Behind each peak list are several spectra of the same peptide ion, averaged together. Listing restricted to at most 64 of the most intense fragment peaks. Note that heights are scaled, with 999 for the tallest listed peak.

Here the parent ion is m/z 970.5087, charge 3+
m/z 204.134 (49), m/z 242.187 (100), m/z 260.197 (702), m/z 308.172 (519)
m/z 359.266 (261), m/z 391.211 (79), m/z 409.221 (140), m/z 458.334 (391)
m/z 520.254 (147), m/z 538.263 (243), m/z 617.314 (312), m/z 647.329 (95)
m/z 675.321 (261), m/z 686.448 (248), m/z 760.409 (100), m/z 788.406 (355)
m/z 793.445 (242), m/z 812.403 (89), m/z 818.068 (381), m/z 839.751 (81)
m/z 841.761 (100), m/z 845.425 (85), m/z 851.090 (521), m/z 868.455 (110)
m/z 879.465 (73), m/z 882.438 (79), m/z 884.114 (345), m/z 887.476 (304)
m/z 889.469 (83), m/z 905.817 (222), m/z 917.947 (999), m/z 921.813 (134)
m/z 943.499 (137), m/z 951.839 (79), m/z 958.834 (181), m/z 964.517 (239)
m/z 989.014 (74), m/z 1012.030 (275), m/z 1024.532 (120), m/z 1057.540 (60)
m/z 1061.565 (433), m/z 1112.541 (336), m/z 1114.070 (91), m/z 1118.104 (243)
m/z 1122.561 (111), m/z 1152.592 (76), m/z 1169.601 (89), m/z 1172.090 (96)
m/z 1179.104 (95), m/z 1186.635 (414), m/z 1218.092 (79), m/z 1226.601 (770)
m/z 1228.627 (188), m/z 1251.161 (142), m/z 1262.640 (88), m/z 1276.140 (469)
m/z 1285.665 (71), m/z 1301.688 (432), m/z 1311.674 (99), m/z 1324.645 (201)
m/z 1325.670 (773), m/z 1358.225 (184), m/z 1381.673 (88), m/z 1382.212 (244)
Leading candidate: GHLTEHIVHQGDELKREEDLDVVLK (99%)
Formula: C126H205N37O42; Calculated monoisotopic mass: 2908.5043 Da; Matched intensity: 68%; Backbone bonds with an ion: 15 of 24; Taxon: Escherichia coli; Order not shown by the fragments: G1-H2, G11-D12, E13-D19, L20-D21
Labelled peaks:
mz,ion
260.197,y2 +LK
359.266,y3 +V
458.334,y4 +V
686.448,y6 +LD
793.445,y13++
879.465,y15++ +GD
943.499,y16++ +Q
1012.030,y17++ +H
1061.565,y18++ +V
1118.104,y19++ +I
1186.635,y20++ +H
1251.161,y21++ +E
1301.688,y22++ +T
1358.225,y23++ +L
905.817,y23+++
308.172,b3 +GHL
409.221,b4 +T
538.263,b5 +E
675.321,b6 +H
788.406,b7 +I
887.476,b8 +V
1024.532,b9 +H
1152.592,b10 +Q
1324.645,b12 +GD
1112.541,b19++
1226.601,b21++ +LD
1276.140,b22++ +V
1325.670,b23++ +V
1382.212,b24++ +L
242.187,y2-H2O
391.211,b4-H2O
520.254,b5-H2O
1218.092,b21-NH3++
647.329,a6
760.409,a7
964.517,parent-H2O+++

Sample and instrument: The sample was prepared from Escherichia coli. Note that fragmentation was by HCD.